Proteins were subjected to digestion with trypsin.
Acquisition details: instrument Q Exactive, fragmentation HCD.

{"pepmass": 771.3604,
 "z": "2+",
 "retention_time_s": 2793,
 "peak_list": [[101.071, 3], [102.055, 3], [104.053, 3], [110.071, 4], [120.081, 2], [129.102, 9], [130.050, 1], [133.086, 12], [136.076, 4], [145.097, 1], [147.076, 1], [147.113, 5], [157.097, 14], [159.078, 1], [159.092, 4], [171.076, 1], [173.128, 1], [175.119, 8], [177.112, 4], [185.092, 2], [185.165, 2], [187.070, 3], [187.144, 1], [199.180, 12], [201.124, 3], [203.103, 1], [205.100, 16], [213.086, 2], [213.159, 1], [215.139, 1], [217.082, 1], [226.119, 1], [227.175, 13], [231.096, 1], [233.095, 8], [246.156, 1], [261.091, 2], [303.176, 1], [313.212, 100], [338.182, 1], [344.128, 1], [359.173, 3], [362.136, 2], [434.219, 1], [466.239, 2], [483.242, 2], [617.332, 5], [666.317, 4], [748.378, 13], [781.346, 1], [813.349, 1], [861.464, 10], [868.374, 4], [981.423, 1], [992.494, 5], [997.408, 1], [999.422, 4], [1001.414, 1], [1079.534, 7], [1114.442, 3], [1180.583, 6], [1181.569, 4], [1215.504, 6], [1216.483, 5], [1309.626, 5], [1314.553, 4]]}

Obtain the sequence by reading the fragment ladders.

The neutral mass is 1540.706 Da for the 2+ precursor at m/z 771.3604.

y series from the C-terminal end, starting value H2O + H+ (19.018):
y1 175.119: +156.101 = R
y2 303.176: +128.057 = Q
y 617.332: +314.156 = maybe K + W, or Q + W; order not shown
y 748.378: +131.046 = M
y 861.464: +113.086 = L/I
y 992.494: +131.030 = M
y 1079.534: +87.040 = S
y 1180.583: +101.049 = T
y 1309.626: +129.043 = E
How far from the last y ion to MH+? 232.09 = maybe M + T; order not shown

b series read N-terminus first; origin at a proton (1.007):
b2 233.095: +232.088 = maybe M + T; order not shown
b3 362.136: +129.041 = E

Putting the steps together: (232.088 Da)ETSMLM(314.156 Da)QR. This is not a full sequence. I and L are not distinguished.

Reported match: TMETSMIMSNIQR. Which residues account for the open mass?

232.088 = TM (calculated 232.088)
314.156 = SNI (calculated 314.159)
The peptide's calculated mass is 1540.705 Da.

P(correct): 99%
Peak labels: 101.071: imm Q; 102.055: imm E; 104.053: imm M; 175.119: y1; 205.100: a2; 233.095: b2; 303.176: y2; 344.128: b3-H2O; 362.136: b3; 617.332: y5; 748.378: y6; 861.464: y7; 992.494: y8; 1079.534: y9; 1180.583: y10; 1309.626: y11